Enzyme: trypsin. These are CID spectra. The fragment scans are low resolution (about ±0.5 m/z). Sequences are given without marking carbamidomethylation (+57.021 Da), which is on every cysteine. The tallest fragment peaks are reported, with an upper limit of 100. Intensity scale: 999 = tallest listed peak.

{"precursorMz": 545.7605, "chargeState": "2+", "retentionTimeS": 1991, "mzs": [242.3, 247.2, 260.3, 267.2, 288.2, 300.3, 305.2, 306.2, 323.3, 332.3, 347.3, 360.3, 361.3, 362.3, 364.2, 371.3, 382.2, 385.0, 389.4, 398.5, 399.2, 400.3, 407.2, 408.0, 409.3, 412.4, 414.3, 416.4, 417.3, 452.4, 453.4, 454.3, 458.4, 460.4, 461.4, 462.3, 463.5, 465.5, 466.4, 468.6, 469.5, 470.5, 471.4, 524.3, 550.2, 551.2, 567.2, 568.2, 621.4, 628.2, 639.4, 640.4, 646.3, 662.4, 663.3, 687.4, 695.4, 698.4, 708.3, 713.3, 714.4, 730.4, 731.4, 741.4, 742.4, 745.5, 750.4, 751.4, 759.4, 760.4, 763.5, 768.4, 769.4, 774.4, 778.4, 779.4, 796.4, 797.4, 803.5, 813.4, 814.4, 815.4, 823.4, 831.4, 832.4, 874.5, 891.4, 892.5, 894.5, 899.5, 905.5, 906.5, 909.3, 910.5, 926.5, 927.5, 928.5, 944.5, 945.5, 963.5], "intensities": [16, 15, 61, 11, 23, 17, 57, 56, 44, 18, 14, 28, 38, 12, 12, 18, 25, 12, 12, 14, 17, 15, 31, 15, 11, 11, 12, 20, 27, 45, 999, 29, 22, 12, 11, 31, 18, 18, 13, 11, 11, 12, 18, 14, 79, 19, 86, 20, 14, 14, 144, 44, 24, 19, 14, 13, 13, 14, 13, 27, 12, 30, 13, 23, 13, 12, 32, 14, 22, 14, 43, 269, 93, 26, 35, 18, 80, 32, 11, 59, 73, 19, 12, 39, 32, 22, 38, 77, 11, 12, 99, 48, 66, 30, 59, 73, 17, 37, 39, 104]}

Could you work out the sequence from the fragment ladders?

The precursor appears at m/z 545.7605 with charge 2+; its neutral mass is 1089.506 Da.

The y series goes from the C-terminus, and its starting value is water plus a proton (19.018):
y2 260.3: +241.3 = perhaps K/Q + L/I (order unknown)
y3 361.3: +101.0 = T
y5 639.4: +278.1 = perhaps D + Y, or F + M, or M + M(+15.99) (order unknown)
y6 768.4: +129.0 = E
y7 905.5: +137.1 = H
Subtracting the last y ion from MH+: 185.0 = perhaps A + N, or G + K/Q (order unknown)

b ions: N-terminus first, starting mass one proton (1.007):
b 323.3: +322.3 = an unresolved gap
b 567.2: +243.9 = perhaps D + E, or F + P, or L/I + M, or M(+15.99) + P (order unknown)
b 730.4: +163.2 = Y
b 831.4: +101.0 = T
b 944.5: +113.1 = L/I
Mass difference, last b ion to MH+ minus H2O: 128.0 = K/Q

From b 567.2, y 639.4 and the neutral mass: 115.1 = D

These steps get as far as (185.0 Da)HEDYTL(K/Q), leaving the gaps open. I and L are not distinguished.

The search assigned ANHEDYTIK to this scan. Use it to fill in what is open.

The gap of 185.0 is AN, calculated 185.080.
Peptide mass: 1089.509 Da (calculated).

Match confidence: high, 99%
Matched peaks: y2 260.3 | y3 361.3 | y5 639.4 | y6 768.4 | y7 905.5 | y7²⁺ 453.4 | b3 323.3 | b5 567.2 | b6 730.4 | b7 831.4 | b8 944.5 | y6-H2O 750.4 | b3-H2O 305.2 | b5-NH3 550.2 | b6-NH3 713.3 | b7-H2O 813.4 | b7-NH3 814.4 | b8-H2O 926.5 | b8-NH3 927.5 | y3 iso1 362.3 | b5-NH3 iso1 551.2 | b5 iso1 568.2 | y5 iso1 640.4 | b6-NH3 iso1 714.4 | b6 iso1 731.4 | y6 iso1 769.4 | b7-NH3 iso1 815.4 | y7 iso1 906.5 | b8-NH3 iso1 928.5